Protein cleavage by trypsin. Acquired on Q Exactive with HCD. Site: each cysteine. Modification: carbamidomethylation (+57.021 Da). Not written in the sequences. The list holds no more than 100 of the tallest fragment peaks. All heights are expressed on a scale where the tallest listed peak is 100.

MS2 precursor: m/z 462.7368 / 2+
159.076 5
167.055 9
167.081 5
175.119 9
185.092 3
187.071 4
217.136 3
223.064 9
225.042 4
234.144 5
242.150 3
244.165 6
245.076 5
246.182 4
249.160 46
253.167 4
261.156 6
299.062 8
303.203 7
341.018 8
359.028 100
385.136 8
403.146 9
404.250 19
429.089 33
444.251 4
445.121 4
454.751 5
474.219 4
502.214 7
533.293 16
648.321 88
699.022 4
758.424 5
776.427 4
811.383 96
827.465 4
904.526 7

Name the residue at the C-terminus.
K = lysine.

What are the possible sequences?
IYDETGVK
Estimated confidence: confident

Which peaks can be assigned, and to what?
811.383 = y7 | 648.321 = y6 | 249.160 = a2 | 404.250 = y4 | 533.293 = y5 | 403.146 = DETG internal | 303.203 = y3 | 245.076 = DE internal | 159.076 = TG internal | 246.182 = y2

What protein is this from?
Polyribonucleotide nucleotidyltransferase (pnp, O66593), residues 580 to 587.